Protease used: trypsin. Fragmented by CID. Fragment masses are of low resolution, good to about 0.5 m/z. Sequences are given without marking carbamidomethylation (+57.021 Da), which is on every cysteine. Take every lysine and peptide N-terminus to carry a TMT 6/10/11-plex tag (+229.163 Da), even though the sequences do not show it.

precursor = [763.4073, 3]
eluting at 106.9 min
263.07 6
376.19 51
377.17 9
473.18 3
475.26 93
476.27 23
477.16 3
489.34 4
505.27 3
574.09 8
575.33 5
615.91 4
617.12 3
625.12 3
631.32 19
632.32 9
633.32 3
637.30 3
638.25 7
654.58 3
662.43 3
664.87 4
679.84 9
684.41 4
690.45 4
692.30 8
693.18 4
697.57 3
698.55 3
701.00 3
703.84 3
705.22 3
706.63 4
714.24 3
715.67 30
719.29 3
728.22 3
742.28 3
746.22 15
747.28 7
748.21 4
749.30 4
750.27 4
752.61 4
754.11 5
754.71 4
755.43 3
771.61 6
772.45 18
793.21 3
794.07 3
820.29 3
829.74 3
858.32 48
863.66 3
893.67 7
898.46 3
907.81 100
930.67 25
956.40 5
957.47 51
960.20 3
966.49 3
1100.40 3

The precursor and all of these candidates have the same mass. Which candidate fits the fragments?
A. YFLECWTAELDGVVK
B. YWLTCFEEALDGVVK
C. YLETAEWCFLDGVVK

B, YWLTCFEEALDGVVK.

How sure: 99%
Explained peaks: 376.19 [y1] | 377.17 [y1 13C] | 475.26 [y2] | 476.27 [y2 13C] | 631.32 [y4] | 632.32 [y4 13C] | 679.84 [b8^2] | 692.30 [b3] | 693.18 [b3 13C] | 715.67 [b9^2] | 746.22 [y5] | 747.28 [y5 13C] | 858.32 [b12^2] | 907.81 [b13^2] | 930.67 [y7] | 1100.40 [b6]